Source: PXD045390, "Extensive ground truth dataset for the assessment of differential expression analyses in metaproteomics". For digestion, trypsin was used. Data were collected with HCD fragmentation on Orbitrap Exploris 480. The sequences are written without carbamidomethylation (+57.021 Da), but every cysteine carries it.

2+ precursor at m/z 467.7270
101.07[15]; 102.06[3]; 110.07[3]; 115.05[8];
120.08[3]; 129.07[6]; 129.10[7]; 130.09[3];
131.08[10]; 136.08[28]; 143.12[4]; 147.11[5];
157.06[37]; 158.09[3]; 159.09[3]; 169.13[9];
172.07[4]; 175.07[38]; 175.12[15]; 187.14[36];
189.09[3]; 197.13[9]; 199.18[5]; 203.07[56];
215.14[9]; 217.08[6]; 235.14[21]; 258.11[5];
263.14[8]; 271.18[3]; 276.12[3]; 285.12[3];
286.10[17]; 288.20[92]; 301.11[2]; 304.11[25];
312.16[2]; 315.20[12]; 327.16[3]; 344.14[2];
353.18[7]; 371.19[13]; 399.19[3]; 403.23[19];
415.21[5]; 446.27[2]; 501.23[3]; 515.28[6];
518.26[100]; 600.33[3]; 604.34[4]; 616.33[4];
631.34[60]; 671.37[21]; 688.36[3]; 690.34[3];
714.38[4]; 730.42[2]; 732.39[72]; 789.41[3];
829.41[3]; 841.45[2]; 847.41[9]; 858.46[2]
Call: SDTIDDLR - 99%
Theoretical neutral mass: 933.4403 Da
Intensity explained: 67%
Cleavages seen: 7 of 7
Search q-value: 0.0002
Precursor neutral mass: 933.439 Da
Order not fixed by the main ion series: none
Ion assignments: 175.12 y1, 288.20 y2, 403.23 y3, 518.26 y4, 631.34 y5, 732.39 y6, 847.41 y7, 203.07 b2, 304.11 b3, 158.09 y1-NH3, 271.18 y2-NH3, 501.23 y4-NH3, 714.38 y6-H2O, 415.21 y7-H2O++, 286.10 b3-H2O, 399.19 b4-H2O, 175.07 a2, 276.12 a3, 187.14 int(TI-CO), 189.09 int(DT-CO), 197.13 int(TI-H2O), 215.14 int(TI), 217.08 int(DT), 344.14 int(IDD)